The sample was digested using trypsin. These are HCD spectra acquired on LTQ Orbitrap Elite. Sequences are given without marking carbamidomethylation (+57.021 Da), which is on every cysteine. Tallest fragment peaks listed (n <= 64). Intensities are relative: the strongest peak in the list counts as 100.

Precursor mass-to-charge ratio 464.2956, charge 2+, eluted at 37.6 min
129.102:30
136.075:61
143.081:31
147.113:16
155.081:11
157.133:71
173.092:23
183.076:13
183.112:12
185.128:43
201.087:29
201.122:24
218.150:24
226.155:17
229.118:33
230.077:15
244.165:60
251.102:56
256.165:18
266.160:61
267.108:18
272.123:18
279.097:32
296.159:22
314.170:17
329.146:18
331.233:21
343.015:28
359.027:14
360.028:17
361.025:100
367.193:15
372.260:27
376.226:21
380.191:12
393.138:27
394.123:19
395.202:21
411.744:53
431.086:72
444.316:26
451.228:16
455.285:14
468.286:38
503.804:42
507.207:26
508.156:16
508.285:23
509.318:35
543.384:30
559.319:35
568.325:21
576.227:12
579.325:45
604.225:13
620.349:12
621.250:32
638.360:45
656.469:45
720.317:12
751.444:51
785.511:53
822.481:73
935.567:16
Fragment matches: 147.113 is y1 +K | 218.150 is y2 +A | 331.233 is y3 +I | 444.316 is y4 +L | 543.384 is y5 +V | 656.469 is y6 +L | 785.511 is y7 +E | 143.081 is b2 +AA | 272.123 is b3 +E | 129.102 is y1-H2O | 201.122 is y2-NH3 | 367.193 is b4-H2O
Best match: AAELVLIAK
How sure: 0.99
Modifications: none
Mass error: -3.7 ppm
Bond coverage: 7 of 8
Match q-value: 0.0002
Stretches of unproven order: none